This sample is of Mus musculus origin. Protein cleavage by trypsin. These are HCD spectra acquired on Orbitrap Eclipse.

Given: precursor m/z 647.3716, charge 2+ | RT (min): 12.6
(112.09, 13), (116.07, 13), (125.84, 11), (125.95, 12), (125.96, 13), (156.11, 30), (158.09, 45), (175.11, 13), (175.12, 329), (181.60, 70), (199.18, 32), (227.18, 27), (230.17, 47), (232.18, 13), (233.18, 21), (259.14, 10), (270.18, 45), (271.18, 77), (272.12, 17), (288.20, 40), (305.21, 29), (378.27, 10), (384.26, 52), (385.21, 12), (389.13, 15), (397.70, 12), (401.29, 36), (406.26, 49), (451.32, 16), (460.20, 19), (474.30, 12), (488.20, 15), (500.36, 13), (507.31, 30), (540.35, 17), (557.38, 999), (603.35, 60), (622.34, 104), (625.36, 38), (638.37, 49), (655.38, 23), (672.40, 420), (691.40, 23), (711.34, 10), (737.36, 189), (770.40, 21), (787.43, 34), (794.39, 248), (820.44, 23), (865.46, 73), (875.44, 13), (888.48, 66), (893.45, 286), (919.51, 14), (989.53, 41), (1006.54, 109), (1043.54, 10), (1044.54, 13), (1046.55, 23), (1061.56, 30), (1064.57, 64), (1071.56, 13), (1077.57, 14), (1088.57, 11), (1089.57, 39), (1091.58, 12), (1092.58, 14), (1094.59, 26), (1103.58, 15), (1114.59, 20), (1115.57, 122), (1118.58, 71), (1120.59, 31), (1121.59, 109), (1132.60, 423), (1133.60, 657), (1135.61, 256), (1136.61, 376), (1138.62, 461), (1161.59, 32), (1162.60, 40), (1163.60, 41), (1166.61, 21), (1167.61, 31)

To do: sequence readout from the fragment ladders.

Given a precursor m/z of 647.3716 and a charge of 2+, the neutral mass equals 1292.729 Da.

y ions, from the C-terminus, starting at water plus a proton (19.018):
y1 175.12: +156.10 = R
y2 288.20: +113.08 = L/I
y3 401.29: +113.09 = L/I
y4 500.36: +99.07 = V
y5 557.38: +57.02 = G
y6 672.40: +115.02 = D
y7 787.43: +115.03 = D
y8 888.48: +101.05 = T
Final y -> MH+: 405.26 = T with the terminal +304.21

We read the b series from the N-terminus, starting from a proton (1.007):
b1 406.26: +405.25 = T with the terminal +304.21
b2 507.31: +101.05 = T
b3 622.34: +115.03 = D
b4 737.36: +115.02 = D
b5 794.39: +57.03 = G
b6 893.45: +99.06 = V
b7 1006.54: +113.09 = L/I
How far from the last b ion to MH+ minus water? 269.19 = perhaps L/I + R (order unknown)

Peptide matched to the spectrum: (tmtpro)-TTDDGVLLR, computed mass 1292.726 Da. The ladders do not distinguish L from I.

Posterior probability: 99%
Peak annotations: 112.09 immonium R-NH3; 158.09 y1-NH3; 175.12 y1; 199.18 int LL-CO; 227.18 int LL; 270.18 int GVL; 271.18 y2-NH3; 272.12 int DGV; 288.20 y2; 305.21 cleaved tag; 378.27 a1; 384.26 y3-NH3; 385.21 int DGVL; 389.13 int TDDG; 401.29 y3; 406.26 b1; 500.36 y4; 507.31 b2; 540.35 y5-NH3; 557.38 y5; 622.34 b3; 638.37 parent-H2O^2; 655.38 y6-NH3; 672.40 y6; 737.36 b4; 770.40 y7-NH3; 787.43 y7; 794.39 b5; 865.46 a6; 875.44 b6-H2O; 888.48 y8; 893.45 b6; 1006.54 b7